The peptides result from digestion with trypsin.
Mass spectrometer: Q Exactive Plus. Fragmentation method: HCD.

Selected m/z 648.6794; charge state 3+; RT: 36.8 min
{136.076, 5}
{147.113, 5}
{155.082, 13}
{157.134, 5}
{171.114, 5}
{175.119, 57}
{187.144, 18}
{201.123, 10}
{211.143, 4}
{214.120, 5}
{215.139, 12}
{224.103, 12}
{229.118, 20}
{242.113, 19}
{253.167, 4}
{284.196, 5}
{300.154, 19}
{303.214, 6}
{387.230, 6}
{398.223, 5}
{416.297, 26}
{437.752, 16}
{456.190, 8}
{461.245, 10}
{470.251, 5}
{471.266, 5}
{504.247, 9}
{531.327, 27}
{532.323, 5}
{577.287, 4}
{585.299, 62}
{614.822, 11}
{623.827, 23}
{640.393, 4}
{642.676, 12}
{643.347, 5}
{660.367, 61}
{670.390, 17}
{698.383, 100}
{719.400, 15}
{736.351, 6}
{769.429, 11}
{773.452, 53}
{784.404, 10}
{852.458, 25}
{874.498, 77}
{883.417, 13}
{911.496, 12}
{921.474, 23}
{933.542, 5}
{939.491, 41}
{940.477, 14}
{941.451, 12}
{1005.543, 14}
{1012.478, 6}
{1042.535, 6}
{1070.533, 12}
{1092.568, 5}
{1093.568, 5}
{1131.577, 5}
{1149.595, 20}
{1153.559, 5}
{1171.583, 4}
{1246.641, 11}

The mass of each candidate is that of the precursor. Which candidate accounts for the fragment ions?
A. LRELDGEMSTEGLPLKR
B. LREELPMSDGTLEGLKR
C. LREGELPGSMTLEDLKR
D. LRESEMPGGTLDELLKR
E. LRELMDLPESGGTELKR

The answer is LREGELPGSMTLEDLKR, option C.

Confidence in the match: 99%
Annotated peaks:
PG internal 155.082
y1 175.119
TL-CO internal 187.144
DL-CO internal 201.123
LP internal 211.143
TL internal 215.139
PGS-H2O internal 224.103
DL internal 229.118
PGS internal 242.113
b2-NH3 253.167
GEL internal 300.154
y2 303.214
y6^2 387.230
b7^2 398.223
y3 416.297
y7^2 437.752
b9-H2O^2 461.245
b9^2 470.251
y4 531.327
b11-H2O^2 577.287
b5 585.299
y11-H2O^2 614.822
y11^2 623.827
p-H2O^3 642.676
y5-NH3 643.347
y5 660.367
a6 670.390
b6 698.383
y6 773.452
b8 852.458
y7 874.498
a9 911.496
b9-H2O 921.474
b9 939.491
y8 1005.543
a10 1042.535
b10 1070.533
y9 1092.568
y9 13C 1093.568
y10-H2O 1131.577
y10 1149.595
b11-H2O 1153.559
b11 1171.583
y11 1246.641